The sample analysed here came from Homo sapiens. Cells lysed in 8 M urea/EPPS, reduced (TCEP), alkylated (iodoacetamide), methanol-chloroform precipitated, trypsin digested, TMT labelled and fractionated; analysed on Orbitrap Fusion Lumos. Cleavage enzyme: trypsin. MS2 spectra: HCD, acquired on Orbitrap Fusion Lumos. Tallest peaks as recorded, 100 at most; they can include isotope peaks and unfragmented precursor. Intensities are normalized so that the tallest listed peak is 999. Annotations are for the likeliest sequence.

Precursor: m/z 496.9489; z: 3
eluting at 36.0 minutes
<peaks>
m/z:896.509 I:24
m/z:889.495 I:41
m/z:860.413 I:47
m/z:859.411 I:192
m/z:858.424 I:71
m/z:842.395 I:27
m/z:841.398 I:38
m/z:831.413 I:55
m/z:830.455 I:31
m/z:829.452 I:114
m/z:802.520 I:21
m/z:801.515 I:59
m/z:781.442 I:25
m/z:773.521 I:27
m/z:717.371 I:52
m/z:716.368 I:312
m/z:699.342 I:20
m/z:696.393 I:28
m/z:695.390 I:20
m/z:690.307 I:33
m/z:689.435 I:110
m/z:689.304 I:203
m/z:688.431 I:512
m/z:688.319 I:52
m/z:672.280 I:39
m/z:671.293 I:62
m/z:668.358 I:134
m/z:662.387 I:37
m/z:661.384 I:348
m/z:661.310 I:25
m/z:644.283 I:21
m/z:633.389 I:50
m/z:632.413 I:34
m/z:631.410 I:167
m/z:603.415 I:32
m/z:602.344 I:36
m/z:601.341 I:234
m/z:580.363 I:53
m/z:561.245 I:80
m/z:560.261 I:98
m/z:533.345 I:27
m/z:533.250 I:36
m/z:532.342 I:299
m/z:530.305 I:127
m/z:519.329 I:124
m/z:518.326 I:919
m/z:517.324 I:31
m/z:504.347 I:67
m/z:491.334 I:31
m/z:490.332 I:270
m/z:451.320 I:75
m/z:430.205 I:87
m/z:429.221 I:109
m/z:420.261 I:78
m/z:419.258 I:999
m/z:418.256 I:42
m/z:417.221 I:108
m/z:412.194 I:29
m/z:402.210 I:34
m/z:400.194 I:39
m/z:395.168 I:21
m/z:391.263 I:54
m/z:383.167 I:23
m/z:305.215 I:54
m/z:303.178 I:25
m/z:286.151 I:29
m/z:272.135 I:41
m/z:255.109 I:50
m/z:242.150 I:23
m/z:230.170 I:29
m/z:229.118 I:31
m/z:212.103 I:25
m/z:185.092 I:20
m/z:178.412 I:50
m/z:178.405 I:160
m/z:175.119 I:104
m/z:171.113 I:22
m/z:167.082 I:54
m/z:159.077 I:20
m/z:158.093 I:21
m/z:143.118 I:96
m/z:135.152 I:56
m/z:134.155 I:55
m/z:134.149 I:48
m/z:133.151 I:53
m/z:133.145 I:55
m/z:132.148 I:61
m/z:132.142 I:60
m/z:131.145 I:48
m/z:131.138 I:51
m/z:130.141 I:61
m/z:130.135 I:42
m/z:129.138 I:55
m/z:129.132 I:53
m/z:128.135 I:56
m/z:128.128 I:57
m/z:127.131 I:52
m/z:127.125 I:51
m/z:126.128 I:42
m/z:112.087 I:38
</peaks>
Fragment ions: 175.119: y1+ +R, 429.221: y4+ +GT[Dehydrated]N, 560.261: y5+ +M, 688.319: y6+ +Q, 858.424: y8+ +GL, 419.258: b1+ +[TMTpro]-N, 518.326: b2+ +V, 631.410: b3+ +I, 688.431: b4+ +G, 801.515: b5+ +L, 158.093: y1-NH3+, 272.135: y2-NH3+, 412.194: y4-NH3+, 671.293: y6-NH3+, 841.398: y8-NH3+, 391.263: a1+, 490.332: a2+, 603.415: a3+, 773.521: a5+, 143.118: int. IG-CO, 171.113: int. IG, 242.150: int. LQ, 255.109: int. GT[Dehydrated]N, 112.087: imm R-NH3, 305.215: cleaved tag, 126.128: reporter, 127.125: reporter, 127.131: reporter, 128.128: reporter, 128.135: reporter, 129.132: reporter, 129.138: reporter, 130.135: reporter, 130.141: reporter, 131.138: reporter, 131.145: reporter, 132.142: reporter, 132.148: reporter, 133.145: reporter, 133.151: reporter, 134.149: reporter, 134.155: reporter, 135.152: reporter, 420.261: b1+ isotope, 491.334: a2+ isotope, 519.329: b2+ isotope, 632.413: b3+ isotope, 689.435: b4+ isotope, 802.520: b5+ isotope, 842.395: y8-NH3+ isotope
Peptide candidates:
1) [TMTpro]-NVIGLQMGT[Dehydrated]NR (confidence 0.40)
2) none of these (confidence 0.60)